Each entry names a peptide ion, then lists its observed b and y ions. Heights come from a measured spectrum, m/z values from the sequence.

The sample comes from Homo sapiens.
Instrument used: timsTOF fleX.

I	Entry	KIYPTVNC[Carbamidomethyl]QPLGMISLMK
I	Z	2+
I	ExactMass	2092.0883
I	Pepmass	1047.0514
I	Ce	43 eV
Ion m/z,I(rel),Ion
405.2496,83,b3+
478.2694,66,y4+
591.3535,100,y5+
722.3939,92,y6+
779.4154,48,y7+
989.5522,89,y9+
1104.5507,62,b9+
1117.6108,56,y10+
1391.6843,60,y12+
1591.8004,47,y14+
1688.8533,48,y15+
END

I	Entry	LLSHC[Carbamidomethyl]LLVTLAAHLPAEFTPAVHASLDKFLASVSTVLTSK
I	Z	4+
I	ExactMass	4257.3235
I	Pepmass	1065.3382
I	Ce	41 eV
Ion m/z,I(rel),Ion
335.1925,44,y3+
715.4028,100,b13++
724.3810,59,b6+
735.4247,55,y7+
771.9449,75,b14++
920.5111,46,b17++
921.5251,77,y9+
936.5335,39,b8+
1044.5692,14,b19++
1221.7024,61,b11+
1274.6865,67,y24++
1358.7314,76,y26++
END

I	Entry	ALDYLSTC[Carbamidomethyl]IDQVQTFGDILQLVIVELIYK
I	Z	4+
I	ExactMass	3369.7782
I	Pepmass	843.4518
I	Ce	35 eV
Ion m/z,I(rel),Ion
300.1554,44,b3+
310.1761,77,y2+
423.2602,37,y3+
463.2187,79,b4+
536.3442,36,y4+
545.3495,44,y9++
576.3028,46,b5+
609.3788,83,y10++
663.3348,42,b6+
665.3868,60,y5+
764.3825,59,b7+
764.4553,61,y6+
877.5393,83,y7+
924.4131,41,b8+
932.5452,42,y16++
976.6077,100,y8+
996.5745,67,y17++
1037.4972,51,b9+
1046.1086,22,y18++
1089.6918,8,y9+
1217.7504,33,y10+
1280.5828,42,b11+
1379.6511,15,b12+
1507.7097,15,b13+
END

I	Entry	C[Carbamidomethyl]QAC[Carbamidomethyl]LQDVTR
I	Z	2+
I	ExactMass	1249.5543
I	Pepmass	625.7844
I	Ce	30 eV
Ion m/z,I(rel),Ion
276.1666,48,y2+
289.0965,30,b2+
360.1336,91,b3+
375.2350,43,y3+
490.2620,24,y4+
520.1642,44,b4+
618.3206,71,y5+
633.2484,56,b5+
731.4046,77,y6+
761.3069,61,b6+
876.3339,32,b7+
891.4353,62,y7+
962.4724,100,y8+
1076.4500,28,b9+
END

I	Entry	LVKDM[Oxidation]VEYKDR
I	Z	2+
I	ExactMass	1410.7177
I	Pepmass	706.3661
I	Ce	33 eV
Ion m/z,I(rel),Ion
341.2547,100,b3+
418.2408,63,y3+
456.2816,51,b4+
581.3042,31,y4+
702.3855,62,b6+
710.3468,63,y5+
809.4152,52,y6+
831.4280,29,b7+
956.4506,11,y7+
994.4914,72,b8+
1071.4775,71,y8+
1199.5725,35,y9+
END

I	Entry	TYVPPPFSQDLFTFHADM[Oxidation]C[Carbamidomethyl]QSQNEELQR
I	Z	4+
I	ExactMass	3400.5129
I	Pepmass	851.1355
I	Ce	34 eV
Ion m/z,I(rel),Ion
265.1183,72,b2+
303.1775,70,y2+
364.1867,31,b3+
461.2395,68,b4+
545.3042,63,y4+
674.3468,72,y5+
788.3897,60,y6+
916.4483,100,y7+
954.9018,78,y15++
1003.4803,97,y8+
1005.4257,58,y16++
END

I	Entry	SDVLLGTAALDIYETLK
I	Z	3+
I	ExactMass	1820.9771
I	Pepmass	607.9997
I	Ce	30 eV
Ion m/z,I(rel),Ion
361.2445,76,y3+
415.2187,63,b4+
490.2871,52,y4+
528.3028,79,b5+
585.3243,76,b6+
653.3505,60,y5+
686.3719,67,b7+
757.4091,81,b8+
766.4345,60,y6+
828.4462,64,b9+
881.4615,100,y7+
941.5302,35,b10+
994.5455,31,y8+
1065.5826,34,y9+
END

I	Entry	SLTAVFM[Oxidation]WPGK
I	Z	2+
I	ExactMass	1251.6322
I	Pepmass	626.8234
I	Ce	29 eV
Ion m/z,I(rel),Ion
301.1870,55,y3+
373.2082,100,b4+
472.2766,36,b5+
487.2664,60,y4+
634.3018,12,y5+
766.3804,73,b7+
781.3702,82,y6+
880.4386,73,y7+
951.4757,29,y8+
952.4597,80,b8+
1049.5125,26,b9+
1052.5233,84,y9+
END

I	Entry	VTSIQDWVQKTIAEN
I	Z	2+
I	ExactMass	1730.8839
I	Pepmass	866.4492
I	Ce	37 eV
Ion m/z,I(rel),Ion
262.1034,95,y2+
288.1554,15,b3+
333.1405,100,y3+
401.2395,64,b4+
446.2245,78,y4+
529.2980,76,b5+
547.2722,76,y5+
644.3250,42,b6+
675.3672,76,y6+
803.4258,81,y7+
830.4043,40,b7+
902.4942,53,y8+
929.4727,49,b8+
1057.5312,27,b9+
1088.5735,57,y9+
1185.6262,60,b10+
1203.6005,53,y10+
1286.6740,34,b11+
1331.6591,47,y11+
1399.7579,55,b12+
1470.7952,29,b13+
END

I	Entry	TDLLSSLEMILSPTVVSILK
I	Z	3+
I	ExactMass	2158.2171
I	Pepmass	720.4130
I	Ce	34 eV
Ion m/z,I(rel),Ion
330.1660,38,b3+
472.2948,70,y9++
650.8990,100,y12++
658.4498,22,y6+
856.5502,66,y8+
859.4407,46,b8+
943.5823,40,y9+
990.4812,45,b9+
END

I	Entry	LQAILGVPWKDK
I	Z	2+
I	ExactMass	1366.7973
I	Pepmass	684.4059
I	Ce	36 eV
Ion m/z,I(rel),Ion
262.1397,85,y2+
313.1870,58,b3+
390.2347,79,y3+
426.2711,65,b4+
539.3552,50,b5+
596.3766,54,b6+
673.3668,99,y5+
695.4451,100,b7+
772.4352,83,y6+
792.4978,81,b8+
829.4567,62,y7+
942.5407,53,y8+
1055.6248,63,y9+
1126.6619,51,y10+
END